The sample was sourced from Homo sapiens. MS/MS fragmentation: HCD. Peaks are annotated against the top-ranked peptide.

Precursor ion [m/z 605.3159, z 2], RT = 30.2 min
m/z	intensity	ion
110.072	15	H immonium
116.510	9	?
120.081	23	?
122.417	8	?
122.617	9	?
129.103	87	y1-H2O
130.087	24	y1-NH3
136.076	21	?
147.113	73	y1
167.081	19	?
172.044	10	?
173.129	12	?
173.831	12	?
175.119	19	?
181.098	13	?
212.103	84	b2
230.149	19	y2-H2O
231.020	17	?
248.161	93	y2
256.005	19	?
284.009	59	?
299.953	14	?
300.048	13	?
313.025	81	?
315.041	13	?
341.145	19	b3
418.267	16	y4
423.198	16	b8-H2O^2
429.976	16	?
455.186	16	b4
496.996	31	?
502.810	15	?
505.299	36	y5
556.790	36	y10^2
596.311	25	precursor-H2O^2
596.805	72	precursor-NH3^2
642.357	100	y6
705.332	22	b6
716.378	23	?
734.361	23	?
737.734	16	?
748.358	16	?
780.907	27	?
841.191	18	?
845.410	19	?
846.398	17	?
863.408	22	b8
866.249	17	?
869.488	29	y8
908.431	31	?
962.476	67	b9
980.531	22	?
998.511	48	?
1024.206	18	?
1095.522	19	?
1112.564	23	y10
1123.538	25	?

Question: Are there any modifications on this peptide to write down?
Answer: No, there is none to report.

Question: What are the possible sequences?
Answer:
#1 PNENLHSAVTK (confidence 99%)

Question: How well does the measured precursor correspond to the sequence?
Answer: The deviation from the calculated m/z of 605.3148 is +1.9 ppm.

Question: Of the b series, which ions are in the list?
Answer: b2, b3, b4, b6, b8 and b9.

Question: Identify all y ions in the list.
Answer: y1, y2, y4, y5, y6, y8 and y10.

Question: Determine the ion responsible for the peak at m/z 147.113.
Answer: The ion at m/z 147.113 is y1, corresponding to the last residue (K), charge 1+.